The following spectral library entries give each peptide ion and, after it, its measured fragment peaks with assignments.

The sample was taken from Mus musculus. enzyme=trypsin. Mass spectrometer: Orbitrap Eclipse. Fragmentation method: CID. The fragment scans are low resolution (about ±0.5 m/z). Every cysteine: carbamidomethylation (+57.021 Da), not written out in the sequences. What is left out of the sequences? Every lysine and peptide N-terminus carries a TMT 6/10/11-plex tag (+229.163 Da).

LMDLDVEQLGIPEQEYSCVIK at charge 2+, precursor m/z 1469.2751
489.37 218 y2
589.27 321 b3
817.35 575 b5
818.47 268 b5 isotope
916.49 253 b6
936.67 164
954.20 208
971.60 268
1045.53 323 b7
1046.47 204 b7 isotope
1074.77 193
1132.75 410
1166.46 263
1173.45 574 b8
1174.75 641
1255.57 163 y8
1286.55 600 b9
1287.60 633
1343.61 823 b10
1344.65 788 b10 isotope
1345.68 220
1364.41 186
1425.12 173
1428.80 383
1429.83 468
1434.00 175
1437.51 331
1438.12 347
1439.48 167
1481.64 519 y10
1482.68 999
1483.81 254
1574.65 203
1575.70 222
1651.77 429 y12
1652.81 602
1765.27 371
1802.10 195
1893.96 218
1967.97 223
Confidence: very strong, 99%